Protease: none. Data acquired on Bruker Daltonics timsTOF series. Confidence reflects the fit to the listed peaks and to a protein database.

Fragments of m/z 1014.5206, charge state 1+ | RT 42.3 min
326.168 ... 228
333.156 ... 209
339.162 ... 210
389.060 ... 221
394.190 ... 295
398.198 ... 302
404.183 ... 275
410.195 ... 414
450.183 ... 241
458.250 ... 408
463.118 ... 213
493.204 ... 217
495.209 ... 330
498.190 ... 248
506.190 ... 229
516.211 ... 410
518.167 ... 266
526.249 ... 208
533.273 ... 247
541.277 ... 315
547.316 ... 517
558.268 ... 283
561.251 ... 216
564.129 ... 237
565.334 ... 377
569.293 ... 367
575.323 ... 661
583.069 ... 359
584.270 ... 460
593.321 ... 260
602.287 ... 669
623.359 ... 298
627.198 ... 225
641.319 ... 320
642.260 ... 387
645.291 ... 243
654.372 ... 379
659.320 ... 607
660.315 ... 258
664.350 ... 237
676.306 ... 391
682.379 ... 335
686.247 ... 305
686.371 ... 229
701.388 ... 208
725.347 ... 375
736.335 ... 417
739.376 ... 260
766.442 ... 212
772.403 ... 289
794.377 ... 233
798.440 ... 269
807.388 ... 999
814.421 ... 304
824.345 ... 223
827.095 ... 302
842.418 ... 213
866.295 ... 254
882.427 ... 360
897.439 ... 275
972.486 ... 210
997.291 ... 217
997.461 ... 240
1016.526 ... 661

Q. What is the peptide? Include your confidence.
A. ELLGPTAQW
Probability correct: 0.99
Alternatives: none close

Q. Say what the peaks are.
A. 333.156 = y_2, 404.183 = y_3, 584.270 = y_5-H2O, 593.321 = b_6-H2O, 602.287 = y_5, 641.319 = y_6-H2O, 659.320 = y_6, 660.315 = y_6 iso1, 664.350 = b_7-H2O, 682.379 = b_7, 772.403 = y_7

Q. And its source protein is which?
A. Lymphocyte-specific protein 1 (LSP1, P33241), residues 15 to 23.

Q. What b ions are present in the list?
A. b7.

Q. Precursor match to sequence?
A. The error is -4.8 ppm relative to the theoretical m/z of 1014.5255.

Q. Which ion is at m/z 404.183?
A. The peak at m/z 404.183 belongs to y_3, i.e. the last 3 residues (AQW), charge 1+.